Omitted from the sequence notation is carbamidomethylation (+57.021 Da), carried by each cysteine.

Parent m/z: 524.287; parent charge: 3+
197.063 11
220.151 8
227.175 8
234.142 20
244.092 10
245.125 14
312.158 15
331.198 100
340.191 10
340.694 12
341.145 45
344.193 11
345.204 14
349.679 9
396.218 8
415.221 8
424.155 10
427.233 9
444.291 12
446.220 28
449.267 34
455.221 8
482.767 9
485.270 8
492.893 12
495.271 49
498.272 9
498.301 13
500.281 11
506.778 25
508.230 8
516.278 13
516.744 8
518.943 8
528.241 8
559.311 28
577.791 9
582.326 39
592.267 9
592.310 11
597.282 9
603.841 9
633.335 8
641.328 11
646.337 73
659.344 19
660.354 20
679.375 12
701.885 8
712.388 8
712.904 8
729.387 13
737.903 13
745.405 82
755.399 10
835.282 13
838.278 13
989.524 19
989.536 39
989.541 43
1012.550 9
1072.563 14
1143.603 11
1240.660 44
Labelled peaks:
234.142,y_2 +SK
331.198,y_3 +P
446.220,y_4 +D
559.311,y_5 +I
646.337,y_6 +S
745.405,y_7 +V
989.524,y_9 +PF
495.271,y_9^2+
701.885,y_13^2+
341.145,b_4
582.326,b_6 +LK
679.375,b_7 +P
340.191,b_7^2+
1012.550,b_10 +FVS
506.778,b_10^2+
1240.660,b_12 +ID
498.272,b_10-17^2+
660.354,b_13-18^2+
244.092,AGD internal
415.221,VSID internal
Suggested sequence: PAGDLKPFVSIDPSK
Estimated confidence: 99%
Lower-ranked matches: nothing close
Mods: none | Calculated mass: 1569.8403 Da | Explained intensity: 54% | Cleavages seen: 10 of 14 | Protein match: Homoserine dehydrogenase (CCNA_01447, A0A0H3C7Y3) | Residues: 330-344 | Organism: Caulobacter vibrioides | Neutral mass: 1569.839 Da | Specificity: one end was not made by the enzyme

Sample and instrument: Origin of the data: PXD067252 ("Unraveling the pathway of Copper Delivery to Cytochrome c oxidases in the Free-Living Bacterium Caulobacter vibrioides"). Species: Caulobacter vibrioides NA1000. Conditions of this sample: strain: NA1000; material: whole cells. Proteolytic enzyme: trypsin. Measurements were performed with timsTOF Pro as the instrument.